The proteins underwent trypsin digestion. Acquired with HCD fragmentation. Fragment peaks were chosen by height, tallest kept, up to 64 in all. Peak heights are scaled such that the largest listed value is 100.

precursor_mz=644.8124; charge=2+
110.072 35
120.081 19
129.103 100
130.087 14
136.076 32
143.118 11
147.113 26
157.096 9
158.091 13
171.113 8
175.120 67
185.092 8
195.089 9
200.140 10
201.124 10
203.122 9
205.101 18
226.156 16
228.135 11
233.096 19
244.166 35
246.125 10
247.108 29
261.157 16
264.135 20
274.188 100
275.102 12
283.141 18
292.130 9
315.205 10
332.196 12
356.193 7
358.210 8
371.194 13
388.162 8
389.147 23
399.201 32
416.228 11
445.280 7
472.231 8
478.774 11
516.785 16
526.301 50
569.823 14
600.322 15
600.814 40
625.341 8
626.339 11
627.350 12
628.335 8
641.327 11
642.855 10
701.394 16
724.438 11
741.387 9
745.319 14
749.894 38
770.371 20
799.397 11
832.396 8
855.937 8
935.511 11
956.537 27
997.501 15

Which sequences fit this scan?
QYNIEDPANPK
Certainty: high, 99%

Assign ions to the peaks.
y_1 at 147.113, y_2 at 244.166, y_3 at 358.210, y_5 at 526.301, y_6 at 641.327, y_7 at 770.371, y_9 at 997.501, b_2 at 292.130, y_1-H2O at 129.103, y_1-NH3 at 130.087, y_2-H2O at 226.156, b_2-NH3 at 275.102, b_3-H2O at 388.162, b_3-NH3 at 389.147, b_6-H2O at 745.319, a_2 at 264.135, internal PAN at 283.141, immonium Y at 136.076